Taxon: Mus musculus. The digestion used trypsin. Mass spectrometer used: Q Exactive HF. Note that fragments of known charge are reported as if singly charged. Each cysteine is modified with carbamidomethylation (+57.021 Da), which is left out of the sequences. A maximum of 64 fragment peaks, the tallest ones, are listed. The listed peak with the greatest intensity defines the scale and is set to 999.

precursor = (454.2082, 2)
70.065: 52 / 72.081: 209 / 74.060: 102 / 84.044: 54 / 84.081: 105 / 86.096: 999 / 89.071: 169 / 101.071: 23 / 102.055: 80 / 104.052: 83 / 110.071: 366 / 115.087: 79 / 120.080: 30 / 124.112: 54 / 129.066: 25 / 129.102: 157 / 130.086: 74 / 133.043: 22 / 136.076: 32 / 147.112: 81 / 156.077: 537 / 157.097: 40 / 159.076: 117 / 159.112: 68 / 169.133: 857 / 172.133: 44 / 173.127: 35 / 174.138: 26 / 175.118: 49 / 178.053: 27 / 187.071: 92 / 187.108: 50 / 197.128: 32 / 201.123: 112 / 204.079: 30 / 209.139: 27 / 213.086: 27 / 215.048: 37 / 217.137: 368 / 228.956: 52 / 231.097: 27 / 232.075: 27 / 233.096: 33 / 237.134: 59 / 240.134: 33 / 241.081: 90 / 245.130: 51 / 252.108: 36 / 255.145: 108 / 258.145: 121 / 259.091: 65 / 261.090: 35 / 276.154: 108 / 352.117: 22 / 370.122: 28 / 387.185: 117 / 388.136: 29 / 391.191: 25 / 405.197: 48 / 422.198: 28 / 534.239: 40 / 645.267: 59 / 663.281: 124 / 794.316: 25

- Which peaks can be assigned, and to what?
  147.112 = y1, 276.154 = y2, 405.197 = y3, 534.239 = y4, 663.281 = y5, 794.316 = y6, 245.130 = b2, 129.102 = y1-H2O, 130.086 = y1-NH3, 258.145 = y2-H2O, 387.185 = y3-H2O, 645.267 = y5-H2O, 217.137 = a2, 370.122 = internal EEE-H2O, 388.136 = internal EEE, 84.044 = imm E-H2O, 84.081 = imm K-NH3, 86.096 = imm L/I, 102.055 = imm E, 104.052 = imm M

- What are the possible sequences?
  LMEEEEK
Certainty: 99%